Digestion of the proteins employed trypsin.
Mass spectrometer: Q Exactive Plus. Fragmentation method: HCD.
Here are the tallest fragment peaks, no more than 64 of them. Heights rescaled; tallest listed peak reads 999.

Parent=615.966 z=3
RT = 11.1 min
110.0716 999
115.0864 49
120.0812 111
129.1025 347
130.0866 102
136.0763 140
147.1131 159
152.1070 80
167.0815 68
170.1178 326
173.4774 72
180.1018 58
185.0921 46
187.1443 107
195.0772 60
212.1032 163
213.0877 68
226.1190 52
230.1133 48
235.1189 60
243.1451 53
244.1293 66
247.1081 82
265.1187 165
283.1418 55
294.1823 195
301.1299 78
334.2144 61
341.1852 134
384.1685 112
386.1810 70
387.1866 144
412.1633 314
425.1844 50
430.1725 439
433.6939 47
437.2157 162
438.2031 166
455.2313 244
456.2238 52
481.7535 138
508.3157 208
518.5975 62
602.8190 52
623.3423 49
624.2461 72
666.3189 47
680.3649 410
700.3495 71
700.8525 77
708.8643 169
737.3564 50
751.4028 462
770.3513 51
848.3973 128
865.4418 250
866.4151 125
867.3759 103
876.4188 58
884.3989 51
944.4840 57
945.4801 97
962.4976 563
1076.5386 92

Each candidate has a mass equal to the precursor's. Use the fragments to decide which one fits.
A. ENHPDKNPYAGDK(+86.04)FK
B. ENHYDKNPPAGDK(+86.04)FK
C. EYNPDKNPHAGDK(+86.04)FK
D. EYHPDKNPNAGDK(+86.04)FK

D (EYHPDKNPNAGDK(+86.04)FK). Matched b and y ions stand at 6 for A, 6 for B, 6 for C and 15 for D.

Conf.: 90%
Assigned peaks: immonium H 110.0716; y8 962.4976; y6 751.4028; b3 430.1725; y5 680.3649; y1-H2O 129.1025; b3-H2O 412.1633; y7 865.4418; y3 508.3157; y2 294.1823; y12++ 708.8643; a2 265.1187; int. NP 212.1032; y1 147.1131; int. GDK(+86.04) 387.1866; immonium Y 136.0763; y8++ 481.7535; int. PDK 341.1852; immonium F 120.0812; b7-NH3 867.3759; y1-NH3 130.0866; y8-NH3 945.4801; y9 1076.5386; int. YH 301.1299; y12-NH3++ iso1 700.8525; b5-H2O 624.2461; y12-NH3++ 700.3495; int. PD 213.0877; int. DK 244.1293; y13+++ 518.5975; int. HP 235.1189; y8-H2O 944.4840; int. PNA 283.1418; int. KN 243.1451; y10++ 602.8190; b7 884.3989; b6 770.3513; y4 623.3423; b7-H2O++ 433.6939; int. PDKNPN 666.3189; int. PD-CO 185.0921